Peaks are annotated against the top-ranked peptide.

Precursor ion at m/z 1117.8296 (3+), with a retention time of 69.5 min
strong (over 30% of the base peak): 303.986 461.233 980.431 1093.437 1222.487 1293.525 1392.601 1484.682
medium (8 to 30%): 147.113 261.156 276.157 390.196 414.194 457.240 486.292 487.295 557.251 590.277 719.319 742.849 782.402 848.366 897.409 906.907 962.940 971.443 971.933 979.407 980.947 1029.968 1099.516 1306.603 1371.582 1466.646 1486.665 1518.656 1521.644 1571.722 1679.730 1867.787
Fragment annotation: y(1) +K at 147.113, y(2) +N at 261.156, y(3) +E at 390.196, y(4) +A at 461.233, y(5) +E at 590.277, y(6) +E at 719.319, y(7) +E at 848.366, y(8) +M at 979.407, y(9) +N at 1093.437, y(10) +E at 1222.487, y(11) +A at 1293.525, y(12) +V at 1392.601, y(13) +E at 1521.644, y(15) +GT at 1679.730, y(17) +ST at 1867.787, b(4) at 457.240, b(7) +PEV at 782.402, b(14) at 1371.582, b(15) +I at 1484.682, b(15)^2+ at 742.849, b(16) +S at 1571.722, b(20)^2+ at 980.431, b(21)^2+ +V at 1029.968, b(19)-H2O^2+ at 906.907, b(20)-H2O^2+ at 971.443, b(20)-NH3^2+ at 971.933
Best hit: AKQEPEVN[Deamidated]GGSGDTISTGTEVAENMEEEAENK - 0.85
Modifications: deamidation on N8 | Formula: C134H215N37O61S | Monoisotopic mass: 3350.4580 Da | Precursor mass error: +2.7 ppm | Explained intensity: 78% | Backbone bonds with an ion: 19 of 31 | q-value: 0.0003 | Neutral mass: 3350.467 Da | Stretches of unproven order: A1-E4, P5-V7, N8-T14, G18-T19

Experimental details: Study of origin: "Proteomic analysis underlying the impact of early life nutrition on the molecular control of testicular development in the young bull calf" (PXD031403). Biological source: Bos taurus. Recorded for this sample: material: testes parenchyma. Digestion enzyme: trypsin. Fragmentation: HCD; instrument: Q Exactive.